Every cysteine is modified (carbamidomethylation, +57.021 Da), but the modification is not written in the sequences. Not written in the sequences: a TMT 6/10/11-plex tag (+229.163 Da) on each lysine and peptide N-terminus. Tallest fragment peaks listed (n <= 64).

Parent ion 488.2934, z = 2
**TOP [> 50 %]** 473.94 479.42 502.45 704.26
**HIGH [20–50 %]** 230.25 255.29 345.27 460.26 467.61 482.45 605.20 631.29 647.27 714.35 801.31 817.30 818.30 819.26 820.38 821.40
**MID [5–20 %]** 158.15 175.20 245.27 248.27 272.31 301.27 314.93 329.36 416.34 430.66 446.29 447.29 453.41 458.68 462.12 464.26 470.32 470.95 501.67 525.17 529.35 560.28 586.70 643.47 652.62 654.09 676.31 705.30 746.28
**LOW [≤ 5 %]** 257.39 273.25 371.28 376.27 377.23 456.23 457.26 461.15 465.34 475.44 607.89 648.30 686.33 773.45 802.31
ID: VSLGGASR
Certainty: 99%
Modifications: only the fixed ones
Elemental formula: C38[13C]4H75N12[15N]O13
Theoretical neutral mass: 974.5712 Da
Precursor error: +1.1 ppm
Share of listed intensity explained: 26%
Backbone bonds with an ion: 6 of 7
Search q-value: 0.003
Source protein: Ubiquitin-protein ligase E3C (Ube3c, Q80U95)
Protein positions: 14-21
Organism: Mus musculus
Ions assigned: 175.20: y1 +R, 447.29: y5, 560.28: y6 +L, 647.27: y7 +S, 329.36: b1 +V, 416.34: b2 +S, 529.35: b3 +L, 643.47: b5 +GG, 714.35: b6 +A, 801.31: b7 +S, 158.15: y1-NH3, 301.27: a1, 686.33: a6, 773.45: a7, 479.42: precursor-H2O++, 648.30: y7 M+1, 802.31: b7 M+1

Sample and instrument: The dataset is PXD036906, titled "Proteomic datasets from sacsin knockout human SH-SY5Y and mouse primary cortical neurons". The sample originates from Mus musculus. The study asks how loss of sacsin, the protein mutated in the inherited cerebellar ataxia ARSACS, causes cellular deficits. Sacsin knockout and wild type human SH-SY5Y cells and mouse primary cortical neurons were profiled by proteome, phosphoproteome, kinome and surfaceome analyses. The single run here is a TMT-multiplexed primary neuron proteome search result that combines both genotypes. Protease: trypsin. Fragmentation was carried out by CID. Fragment masses are of low resolution, good to about 0.5 m/z.